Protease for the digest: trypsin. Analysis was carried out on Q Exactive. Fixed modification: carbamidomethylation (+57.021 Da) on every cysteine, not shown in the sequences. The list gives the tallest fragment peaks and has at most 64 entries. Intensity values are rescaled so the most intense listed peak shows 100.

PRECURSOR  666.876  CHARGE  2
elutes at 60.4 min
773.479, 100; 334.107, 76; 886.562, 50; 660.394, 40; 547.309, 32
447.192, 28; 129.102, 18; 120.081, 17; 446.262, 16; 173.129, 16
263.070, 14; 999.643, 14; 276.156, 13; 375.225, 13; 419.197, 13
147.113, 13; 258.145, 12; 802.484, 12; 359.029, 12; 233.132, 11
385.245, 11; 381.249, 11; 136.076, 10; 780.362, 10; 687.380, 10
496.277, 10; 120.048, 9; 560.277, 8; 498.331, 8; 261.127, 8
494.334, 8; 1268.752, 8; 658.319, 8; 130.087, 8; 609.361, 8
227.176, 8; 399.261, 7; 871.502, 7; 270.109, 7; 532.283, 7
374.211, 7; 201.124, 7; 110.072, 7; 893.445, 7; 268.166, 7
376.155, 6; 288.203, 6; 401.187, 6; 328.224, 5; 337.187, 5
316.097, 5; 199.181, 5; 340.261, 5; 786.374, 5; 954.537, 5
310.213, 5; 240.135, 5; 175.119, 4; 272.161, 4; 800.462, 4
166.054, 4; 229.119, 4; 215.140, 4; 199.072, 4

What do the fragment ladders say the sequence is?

For the precursor at m/z 666.876 in charge state 2+, the neutral mass is 1331.737 Da.

y ions, from the C-terminus, starting at water plus a proton (19.018):
y1 147.113: +128.095 = K
y2 276.156: +129.043 = E
y3 375.225: +99.069 = V
y4 446.262: +71.037 = A
y5 547.309: +101.047 = T
y6 660.394: +113.085 = L/I
y7 773.479: +113.085 = L/I
y8 886.562: +113.083 = L/I
y9 999.643: +113.081 = L/I
Step from the final y ion to the whole peptide (MH+): 333.10 = a gap, perhaps M(+15.99) + W

The b ions, taken from the N-terminus, build up from a proton (1.007):
b ion 334.107: +333.100 = a gap, perhaps M(+15.99) + W
b ion 447.192: +113.085 = L/I
b ion 560.277: +113.085 = L/I

These steps get as far as [333.100 Da]LLLLTAVEK, leaving the gaps open. Leu and Ile weigh the same, so both are written L.

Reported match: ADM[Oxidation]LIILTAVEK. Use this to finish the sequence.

333.100 Da is ADM[Oxidation], whose residues add up to 333.099.
Total: 1331.737 Da calculated, 1331.737 Da from the precursor.

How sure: confident, 99%
Peaks accounted for: 129.102: y1-H2O; 130.087: y1-NH3; 147.113: y1; 199.181: LI-CO internal; 201.124: VE-CO internal; 215.140: LT internal; 227.176: LI internal; 229.119: VE internal; 233.132: M[Oxidation]L-CO internal; 258.145: y2-H2O; 261.127: M[Oxidation]L internal; 263.070: DM[Oxidation] internal; 270.109: b3-CH4SO; 272.161: TAV internal; 276.156: y2; 310.213: ILT-H2O internal; 316.097: b3-H2O; 328.224: ILT internal; 334.107: b3; 340.261: LII internal; 374.211: M[Oxidation]LI internal; 375.225: y3; 376.155: DM[Oxidation]L internal; 385.245: LTAV internal; 399.261: ILTA internal; 419.197: a4; 446.262: y4; 447.192: b4; 496.277: b5-CH4SO; 532.283: a5; 547.309: y5; 560.277: b5; 609.361: b6-CH4SO; 660.394: y6; 773.479: y7; 886.562: y8; 999.643: y9